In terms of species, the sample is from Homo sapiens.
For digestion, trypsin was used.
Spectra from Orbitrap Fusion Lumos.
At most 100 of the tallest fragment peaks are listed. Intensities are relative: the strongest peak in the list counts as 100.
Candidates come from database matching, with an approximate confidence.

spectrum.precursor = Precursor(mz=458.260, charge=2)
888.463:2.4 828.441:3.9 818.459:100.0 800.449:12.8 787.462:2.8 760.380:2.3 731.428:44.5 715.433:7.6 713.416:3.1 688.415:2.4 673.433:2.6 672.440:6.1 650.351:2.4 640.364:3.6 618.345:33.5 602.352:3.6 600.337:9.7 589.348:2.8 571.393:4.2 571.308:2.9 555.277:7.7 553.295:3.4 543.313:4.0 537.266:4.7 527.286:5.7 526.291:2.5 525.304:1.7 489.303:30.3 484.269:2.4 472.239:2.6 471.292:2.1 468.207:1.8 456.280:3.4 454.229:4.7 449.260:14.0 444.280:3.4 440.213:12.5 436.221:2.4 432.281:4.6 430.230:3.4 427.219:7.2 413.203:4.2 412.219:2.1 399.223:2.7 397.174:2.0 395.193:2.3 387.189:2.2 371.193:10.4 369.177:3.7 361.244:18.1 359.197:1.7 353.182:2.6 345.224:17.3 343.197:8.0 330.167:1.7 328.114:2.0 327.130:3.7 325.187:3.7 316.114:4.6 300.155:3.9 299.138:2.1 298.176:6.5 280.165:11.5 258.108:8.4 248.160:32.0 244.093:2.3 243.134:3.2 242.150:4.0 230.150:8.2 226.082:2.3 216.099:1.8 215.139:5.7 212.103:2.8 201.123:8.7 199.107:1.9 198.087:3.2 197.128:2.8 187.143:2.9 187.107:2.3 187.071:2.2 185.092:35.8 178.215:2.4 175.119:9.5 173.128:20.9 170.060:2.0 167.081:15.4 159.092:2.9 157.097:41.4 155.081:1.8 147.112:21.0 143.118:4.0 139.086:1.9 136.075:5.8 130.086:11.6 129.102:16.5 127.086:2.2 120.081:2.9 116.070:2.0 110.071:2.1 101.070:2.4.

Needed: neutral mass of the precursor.
Subtract 1.00728 from the m/z and multiply the result by 2: 914.505 Da.

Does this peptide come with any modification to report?
No, none.

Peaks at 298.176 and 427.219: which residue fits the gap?
The two peaks differ by 129.043; this matches glutamate (E), residue mass 129.043.

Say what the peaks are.
m/z 147.112: y1
m/z 248.160: y2
m/z 361.244: y3
m/z 432.281: y4
m/z 489.303: y5
m/z 618.345: y6
m/z 731.428: y7
m/z 818.459: y8
m/z 185.092: b2
m/z 298.176: b3
m/z 427.219: b4
m/z 555.277: b6
m/z 129.102: y1-H2O
m/z 130.086: y1-NH3
m/z 230.150: y2-H2O
m/z 471.292: y5-H2O
m/z 600.337: y6-H2O
m/z 713.416: y7-H2O
m/z 800.449: y8-H2O
m/z 167.081: b2-H2O
m/z 280.165: b3-H2O
m/z 537.266: b6-H2O
m/z 650.351: b7-H2O
m/z 157.097: a2
m/z 399.223: a4
m/z 527.286: a6
m/z 449.260: parent-H2O++
m/z 173.128: int SL-CO
m/z 187.071: int EG
m/z 187.143: int LT-CO
m/z 197.128: int LT-H2O
m/z 201.123: int SL
m/z 215.139: int LT
m/z 242.150: int GAL
m/z 243.134: int LE
m/z 258.108: int EGA
m/z 300.155: int LEG
m/z 330.167: int SLE
m/z 343.197: int GALT
m/z 371.193: int LEGA
m/z 387.189: int SLEG

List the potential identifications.
PSLEGALTK (firm)

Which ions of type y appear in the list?
y1, y2, y3, y4, y5, y6, y7 and y8.